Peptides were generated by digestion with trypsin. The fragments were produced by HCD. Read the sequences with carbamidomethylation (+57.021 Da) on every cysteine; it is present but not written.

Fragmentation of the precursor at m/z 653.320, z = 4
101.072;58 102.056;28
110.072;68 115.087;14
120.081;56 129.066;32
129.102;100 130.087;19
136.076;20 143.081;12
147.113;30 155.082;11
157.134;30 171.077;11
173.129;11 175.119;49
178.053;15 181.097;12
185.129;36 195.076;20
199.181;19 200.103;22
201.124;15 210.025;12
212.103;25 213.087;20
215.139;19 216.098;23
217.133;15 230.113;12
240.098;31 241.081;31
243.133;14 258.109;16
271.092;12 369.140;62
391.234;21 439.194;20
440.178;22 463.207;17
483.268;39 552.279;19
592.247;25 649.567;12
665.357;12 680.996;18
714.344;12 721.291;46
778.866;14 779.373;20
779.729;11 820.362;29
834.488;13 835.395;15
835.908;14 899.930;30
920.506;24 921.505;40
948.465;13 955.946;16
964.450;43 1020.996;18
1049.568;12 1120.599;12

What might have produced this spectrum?
QEQALLEEIERHGEKVEECQR 99%

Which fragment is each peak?
101.07 (a1); 102.06 (imm. E); 110.07 (imm. H); 157.13 (AL-CO internal); 175.12 (y1); 185.13 (AL internal); 200.10 (QA internal); 215.14 (LE-CO internal); 230.11 (a2); 240.10 (b2-H2O); 241.08 (b2-NH3); 243.13 (LE internal); 258.11 (b2); 369.14 (b3-NH3); 439.19 (b4-H2O); 440.18 (b4-NH3); 463.21 (y3); 552.28 (b5-H2O); 592.25 (y4); 665.36 (b6-H2O); 681.00 (y16+++); 714.34 (y11++); 721.29 (y5); 778.87 (y12++); 779.37 (y12++ isotope); 820.36 (y6); 899.93 (y14++); 948.47 (y7); 955.95 (y15-NH3++); 964.45 (y15++); 1021.00 (y16++)

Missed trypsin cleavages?
2 in total, after R11 and K15.

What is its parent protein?
Plectin (PLEC, Q15149), residues 1387 to 1407.